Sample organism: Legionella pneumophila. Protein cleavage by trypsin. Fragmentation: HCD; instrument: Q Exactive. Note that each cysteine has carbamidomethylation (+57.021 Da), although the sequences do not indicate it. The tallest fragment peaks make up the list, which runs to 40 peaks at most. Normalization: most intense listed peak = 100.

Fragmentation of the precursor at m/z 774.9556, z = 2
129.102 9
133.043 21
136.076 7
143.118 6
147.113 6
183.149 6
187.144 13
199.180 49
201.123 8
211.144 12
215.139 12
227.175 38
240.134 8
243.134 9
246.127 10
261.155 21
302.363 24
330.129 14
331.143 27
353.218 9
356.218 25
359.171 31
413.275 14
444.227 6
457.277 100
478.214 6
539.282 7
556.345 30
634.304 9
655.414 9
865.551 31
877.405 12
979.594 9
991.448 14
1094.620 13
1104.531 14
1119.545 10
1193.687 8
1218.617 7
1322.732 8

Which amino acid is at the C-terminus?
Lysine, K.

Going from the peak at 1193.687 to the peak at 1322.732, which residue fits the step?
It works out to 129.045, which fits glutamate (E) (residue mass 129.043).

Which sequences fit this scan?
#1 LLEVDNPLVVPVNK - near certain, 99%

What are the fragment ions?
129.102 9 y1-H2O
133.043 21 ?
136.076 7 ?
143.118 6 ?
147.113 6 y1
183.149 6 int(PL-CO)
187.144 13 ?
199.180 49 a2
201.123 8 ?
211.144 12 int(PL)
215.139 12 int(LE-CO)
227.175 38 b2
240.134 8 ?
243.134 9 int(LE)
246.127 10 ?
261.155 21 y2
302.363 24 ?
330.129 14 ?
331.143 27 ?
353.218 9 ?
356.218 25 b3
359.171 31 ?
413.275 14 ?
444.227 6 ?
457.277 100 y4
478.214 6 ?
539.282 7 ?
556.345 30 y5
634.304 9 ?
655.414 9 y6
865.551 31 y8
877.405 12 ?
979.594 9 y9
991.448 14 ?
1094.620 13 y10
1104.531 14 ?
1119.545 10 ?
1193.687 8 y11
1218.617 7 ?
1322.732 8 y12

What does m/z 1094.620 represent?
The peak at m/z 1094.620 is the ion y10, which here means the last 10 residues (DNPLVVPVNK), charge 1+.

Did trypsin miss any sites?
Count: 0.